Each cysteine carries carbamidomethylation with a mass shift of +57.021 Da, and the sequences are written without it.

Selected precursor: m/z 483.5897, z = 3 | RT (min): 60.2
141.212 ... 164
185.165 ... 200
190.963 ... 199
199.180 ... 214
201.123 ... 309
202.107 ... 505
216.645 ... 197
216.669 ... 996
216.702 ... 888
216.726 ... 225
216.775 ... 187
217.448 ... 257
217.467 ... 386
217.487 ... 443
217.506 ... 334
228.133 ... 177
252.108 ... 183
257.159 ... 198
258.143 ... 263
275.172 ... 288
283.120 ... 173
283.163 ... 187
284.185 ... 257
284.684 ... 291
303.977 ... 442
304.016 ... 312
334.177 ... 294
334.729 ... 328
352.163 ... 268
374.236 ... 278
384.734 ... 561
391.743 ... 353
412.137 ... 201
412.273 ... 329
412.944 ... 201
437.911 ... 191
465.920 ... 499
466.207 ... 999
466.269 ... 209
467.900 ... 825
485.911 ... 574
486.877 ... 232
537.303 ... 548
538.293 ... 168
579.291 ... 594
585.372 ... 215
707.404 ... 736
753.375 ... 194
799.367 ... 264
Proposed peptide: DVHNLYGLYVQK
How sure: possible
Lower-ranked matches: DVHNIYGLYVQK - possible
These differ only by I and L, which have the same mass.
Measured neutral mass: 1447.747 Da
Marked peaks for the first candidate:
| m/z | ion |
|---|---|
| 466.207 | b4 |
| 707.404 | y6 |
| 579.291 | b5 |
| 537.303 | y4 |
| 334.177 | internal LYG |
| 275.172 | y2 |
| 374.236 | y3 |
| 352.163 | b3 |
| 799.367 | b7 |
| 258.143 | y2-NH3 |
| 257.159 | y2-H2O |

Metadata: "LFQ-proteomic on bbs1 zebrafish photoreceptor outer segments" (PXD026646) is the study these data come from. The biological material was derived from Danio rerio. Sample details: material: photoreceptor outer segments (retina); genotype: wild type sibling; time: adult, 5 months; extract: sucrose gradient enriched outer segments. Proteins were digested with trypsin. Instrument: Q Exactive HF, HCD.